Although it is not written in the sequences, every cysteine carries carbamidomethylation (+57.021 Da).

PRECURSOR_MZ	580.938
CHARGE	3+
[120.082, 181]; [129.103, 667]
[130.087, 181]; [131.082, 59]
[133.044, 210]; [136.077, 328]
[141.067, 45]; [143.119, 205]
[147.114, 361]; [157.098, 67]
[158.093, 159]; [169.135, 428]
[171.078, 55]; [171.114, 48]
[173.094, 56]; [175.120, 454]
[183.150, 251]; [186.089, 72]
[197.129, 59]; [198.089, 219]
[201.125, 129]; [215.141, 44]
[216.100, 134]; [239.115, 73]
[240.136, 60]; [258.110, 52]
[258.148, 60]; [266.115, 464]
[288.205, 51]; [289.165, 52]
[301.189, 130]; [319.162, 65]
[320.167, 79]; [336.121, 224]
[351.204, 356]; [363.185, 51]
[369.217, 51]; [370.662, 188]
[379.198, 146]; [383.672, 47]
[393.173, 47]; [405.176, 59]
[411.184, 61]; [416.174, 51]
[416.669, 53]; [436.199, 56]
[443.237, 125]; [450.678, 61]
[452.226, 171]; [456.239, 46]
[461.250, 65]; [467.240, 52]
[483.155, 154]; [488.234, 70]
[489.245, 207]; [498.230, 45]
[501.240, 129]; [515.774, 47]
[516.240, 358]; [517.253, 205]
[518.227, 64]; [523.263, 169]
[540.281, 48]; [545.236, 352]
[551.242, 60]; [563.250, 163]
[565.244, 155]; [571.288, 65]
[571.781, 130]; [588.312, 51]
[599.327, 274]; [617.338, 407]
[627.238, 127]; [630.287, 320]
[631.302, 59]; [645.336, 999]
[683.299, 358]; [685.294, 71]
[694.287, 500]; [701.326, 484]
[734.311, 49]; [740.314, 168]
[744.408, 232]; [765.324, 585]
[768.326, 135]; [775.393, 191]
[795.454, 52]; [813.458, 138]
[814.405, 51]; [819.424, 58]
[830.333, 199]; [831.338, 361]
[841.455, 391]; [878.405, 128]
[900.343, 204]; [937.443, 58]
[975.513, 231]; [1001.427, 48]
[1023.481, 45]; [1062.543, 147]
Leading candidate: ICHTNNCPVGVAS(fo)QR
Conf.: 85%
Also possible: -
Modified residues: formylation on S13; Matched intensity: 21%; Backbone bonds with an ion: 8 of 14; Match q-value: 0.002; Residues the ladder does not order: I1-H3, T4-N6, A12-Q14
Explained peaks:
ion	m/z
immonium C(cam)	133.044
y(1)-17	158.093
y(1)	175.120
b(6)^2	370.662
b(3)-18	393.173
b(3)	411.184
b(7)^2	450.678
y(4)	489.245
y(9)^2	501.240
y(5)-17	571.288
y(5)	588.312
y(6)	645.336
b(6)	740.314
y(7)	744.408
y(8)	841.455
b(7)	900.343

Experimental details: Source organism: Arabidopsis thaliana. Recorded for this sample: strain: Col-0; genotype: wild type; material: seedlings (cotyledons); treatment: lincomycin; time: 6 days after sowing; extract: soluble protein fraction. Protease: trypsin. The peptides were measured on Q Exactive.